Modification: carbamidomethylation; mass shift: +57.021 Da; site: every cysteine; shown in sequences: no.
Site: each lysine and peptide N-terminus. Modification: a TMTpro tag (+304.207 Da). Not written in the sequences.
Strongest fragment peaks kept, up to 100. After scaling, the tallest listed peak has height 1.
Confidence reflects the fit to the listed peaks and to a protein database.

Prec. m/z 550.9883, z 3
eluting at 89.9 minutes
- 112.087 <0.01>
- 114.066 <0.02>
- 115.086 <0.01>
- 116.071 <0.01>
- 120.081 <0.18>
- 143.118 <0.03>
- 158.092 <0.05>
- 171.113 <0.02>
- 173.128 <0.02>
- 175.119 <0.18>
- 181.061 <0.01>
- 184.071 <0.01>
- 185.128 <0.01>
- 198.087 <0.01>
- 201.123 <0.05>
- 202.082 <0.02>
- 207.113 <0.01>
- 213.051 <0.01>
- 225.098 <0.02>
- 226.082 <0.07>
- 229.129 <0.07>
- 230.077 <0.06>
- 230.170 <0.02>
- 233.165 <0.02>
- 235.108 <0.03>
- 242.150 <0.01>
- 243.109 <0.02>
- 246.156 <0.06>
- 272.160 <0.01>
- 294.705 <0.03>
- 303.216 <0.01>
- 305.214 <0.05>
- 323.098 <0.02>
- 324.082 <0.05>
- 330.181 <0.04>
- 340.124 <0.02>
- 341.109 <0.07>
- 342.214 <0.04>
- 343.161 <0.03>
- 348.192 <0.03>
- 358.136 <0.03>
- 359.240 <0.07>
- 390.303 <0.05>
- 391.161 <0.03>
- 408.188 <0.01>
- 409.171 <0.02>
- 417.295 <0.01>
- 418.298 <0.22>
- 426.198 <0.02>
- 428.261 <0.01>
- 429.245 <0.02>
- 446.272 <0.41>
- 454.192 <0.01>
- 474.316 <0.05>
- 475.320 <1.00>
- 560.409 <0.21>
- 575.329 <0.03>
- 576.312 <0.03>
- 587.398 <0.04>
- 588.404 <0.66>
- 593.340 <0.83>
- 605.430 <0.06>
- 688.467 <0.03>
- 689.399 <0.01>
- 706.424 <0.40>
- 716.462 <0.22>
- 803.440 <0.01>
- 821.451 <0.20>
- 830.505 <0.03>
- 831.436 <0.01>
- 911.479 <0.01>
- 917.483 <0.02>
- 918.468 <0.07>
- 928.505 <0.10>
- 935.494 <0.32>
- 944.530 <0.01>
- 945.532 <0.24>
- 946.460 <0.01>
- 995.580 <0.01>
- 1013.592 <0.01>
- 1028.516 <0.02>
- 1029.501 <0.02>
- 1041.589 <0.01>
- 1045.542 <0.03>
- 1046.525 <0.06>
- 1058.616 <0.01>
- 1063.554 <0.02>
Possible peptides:
  LGLQNDLFSLAR, very high
Modified residues: only the fixed ones | Theoretical neutral mass: 1649.9425 Da | Intensity explained: 89% | Cleavages seen: 11 of 11 | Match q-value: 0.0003 | Source protein: Aminopeptidase (Npepps, F1M9V7) | Species: Rattus norvegicus
Marked peaks:
* 475.32 = b2
* 593.34 = y5
* 588.40 = b3
* 446.27 = y4
* 706.42 = y6
* 935.49 = y8
* 945.53 = b6
* 418.30 = b1
* 716.46 = b4
* 560.41 = a3
* 821.45 = y7
* 120.08 = immonium F
* 175.12 = y1
* 928.51 = b6-NH3
* 229.13 = y2-NH3
* 918.47 = y8-NH3
* 359.24 = y3
* 230.08 = int. ND
* 246.16 = y2
* 1046.53 = y9-NH3
* 390.30 = a1
* 201.12 = int. SL
* 158.09 = y1-NH3
* 305.21 = cleaved tag
* 330.18 = int. LFS-H2O
* 342.21 = y3-NH3
* 343.16 = int. NDL
* 358.14 = int. QND
* 143.12 = int. GL-CO
* 830.51 = b5
* 576.31 = y5-NH3
* 575.33 = y5-H2O
* 348.19 = int. LFS
* 688.47 = a4
* 1045.54 = y9-H2O
* 235.11 = int. FS
* 429.25 = y4-NH3
* 1063.55 = y9
* 202.08 = int. ND-CO
* 173.13 = int. SL-CO
* 917.48 = y8-H2O
* 243.11 = int. QN
* 171.11 = int. GL
* 1058.62 = b7
* 1041.59 = b7-NH3
* 272.16 = int. SLA
* 207.11 = int. FS-CO
* 428.26 = y4-H2O
* 242.15 = int. LQ
* 185.13 = int. LA
* 112.09 = immonium R-NH3
* 689.40 = y6-NH3
* 803.44 = y7-H2O

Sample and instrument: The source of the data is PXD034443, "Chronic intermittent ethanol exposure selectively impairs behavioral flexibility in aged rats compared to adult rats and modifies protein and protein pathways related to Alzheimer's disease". Source organism: Rattus norvegicus. Sample details: material: hippocampus; time: young adult (8 weeks old at start); tmt mix: ethanol gavage and water gavage rats; fraction: 15. The digest was prepared with trypsin. Mass spectrometer used: Q Exactive HF.